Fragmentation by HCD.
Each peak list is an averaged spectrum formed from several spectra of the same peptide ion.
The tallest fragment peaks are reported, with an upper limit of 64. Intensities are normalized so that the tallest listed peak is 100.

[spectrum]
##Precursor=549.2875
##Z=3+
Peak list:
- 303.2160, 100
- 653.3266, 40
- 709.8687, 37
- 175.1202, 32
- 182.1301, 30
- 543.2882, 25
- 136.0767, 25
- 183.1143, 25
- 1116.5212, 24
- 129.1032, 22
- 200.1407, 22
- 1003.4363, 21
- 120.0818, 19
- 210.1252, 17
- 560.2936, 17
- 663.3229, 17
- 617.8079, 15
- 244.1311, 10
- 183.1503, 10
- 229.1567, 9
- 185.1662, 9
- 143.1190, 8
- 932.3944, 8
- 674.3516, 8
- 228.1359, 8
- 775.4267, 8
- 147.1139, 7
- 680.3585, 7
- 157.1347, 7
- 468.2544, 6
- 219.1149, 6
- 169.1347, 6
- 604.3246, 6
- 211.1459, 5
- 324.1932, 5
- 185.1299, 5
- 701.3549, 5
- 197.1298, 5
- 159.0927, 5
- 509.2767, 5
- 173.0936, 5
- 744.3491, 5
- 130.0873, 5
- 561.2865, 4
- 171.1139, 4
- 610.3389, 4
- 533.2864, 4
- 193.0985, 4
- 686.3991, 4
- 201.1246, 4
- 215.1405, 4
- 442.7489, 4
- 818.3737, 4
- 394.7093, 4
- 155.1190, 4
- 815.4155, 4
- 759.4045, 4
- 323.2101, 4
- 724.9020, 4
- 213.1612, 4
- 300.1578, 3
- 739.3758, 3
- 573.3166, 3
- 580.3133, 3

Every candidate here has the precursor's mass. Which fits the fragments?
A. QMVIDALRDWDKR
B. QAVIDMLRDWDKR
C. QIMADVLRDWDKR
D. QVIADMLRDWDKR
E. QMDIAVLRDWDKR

Candidate D: QVIADMLRDWDKR. Tally of matched b and y ions: 4 for A, 7 for B, 4 for C, 9 for D and 4 for E.

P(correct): 99%
Marked peaks: 175.12 y1, 303.22 y2, 604.32 y4, 560.29 y8++, 617.81 y9++, 653.33 y10++, 709.87 y11++, 759.40 y12++, 228.14 b2, 210.13 b2-H2O, 323.21 b3-H2O, 324.19 b3-NH3, 509.28 b5-H2O, 663.32 b11-H2O++, 200.14 a2, 543.29 parent-H2O+++, 157.13 int IA-CO, 185.13 int IA, 185.17 int VI-CO, 213.16 int VI, 244.13 int DK, 300.16 int IAD, 159.09 W immonium